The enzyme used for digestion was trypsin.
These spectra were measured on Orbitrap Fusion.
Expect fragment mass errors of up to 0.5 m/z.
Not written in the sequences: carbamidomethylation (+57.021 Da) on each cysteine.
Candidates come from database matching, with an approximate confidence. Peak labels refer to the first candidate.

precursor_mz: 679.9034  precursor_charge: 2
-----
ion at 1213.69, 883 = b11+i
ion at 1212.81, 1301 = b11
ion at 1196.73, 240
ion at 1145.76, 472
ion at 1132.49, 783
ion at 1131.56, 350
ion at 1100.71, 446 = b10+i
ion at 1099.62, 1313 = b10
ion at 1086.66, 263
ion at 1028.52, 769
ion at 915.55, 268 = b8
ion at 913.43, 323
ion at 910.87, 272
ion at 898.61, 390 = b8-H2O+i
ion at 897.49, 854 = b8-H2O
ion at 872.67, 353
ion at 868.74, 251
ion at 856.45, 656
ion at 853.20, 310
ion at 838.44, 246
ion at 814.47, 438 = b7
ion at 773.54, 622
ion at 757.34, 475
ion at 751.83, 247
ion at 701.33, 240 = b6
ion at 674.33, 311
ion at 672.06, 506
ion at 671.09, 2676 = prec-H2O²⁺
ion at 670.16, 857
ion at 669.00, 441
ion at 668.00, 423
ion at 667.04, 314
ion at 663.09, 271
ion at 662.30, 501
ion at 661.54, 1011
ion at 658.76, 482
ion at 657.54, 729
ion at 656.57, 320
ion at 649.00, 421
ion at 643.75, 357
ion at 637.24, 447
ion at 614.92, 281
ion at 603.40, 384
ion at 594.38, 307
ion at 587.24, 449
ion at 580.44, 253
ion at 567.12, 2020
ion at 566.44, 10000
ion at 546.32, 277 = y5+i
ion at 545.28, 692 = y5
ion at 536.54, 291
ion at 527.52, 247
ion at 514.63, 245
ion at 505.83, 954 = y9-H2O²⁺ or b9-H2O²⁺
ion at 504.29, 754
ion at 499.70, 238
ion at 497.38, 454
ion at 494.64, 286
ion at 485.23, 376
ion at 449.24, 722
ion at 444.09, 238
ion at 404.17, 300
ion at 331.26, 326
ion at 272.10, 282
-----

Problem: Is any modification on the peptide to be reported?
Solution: None.

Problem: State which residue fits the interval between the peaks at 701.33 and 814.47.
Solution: Peak-to-peak difference 113.14; matches leucine or isoleucine (L/I), residue mass 113.08.

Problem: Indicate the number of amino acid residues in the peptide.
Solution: Peptide length = 12 residues.

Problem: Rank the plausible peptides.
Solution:
1. RSSEQLLTIALK, probability 0.99

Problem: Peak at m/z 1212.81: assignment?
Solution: The identity of the m/z 1212.81 peak is b11: the first 11 residues (RSSEQLLTIAL), charge 1+.

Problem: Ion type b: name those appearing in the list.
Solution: b6, b7, b8, b10 and b11.

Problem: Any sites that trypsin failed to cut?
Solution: missed=1; after R1.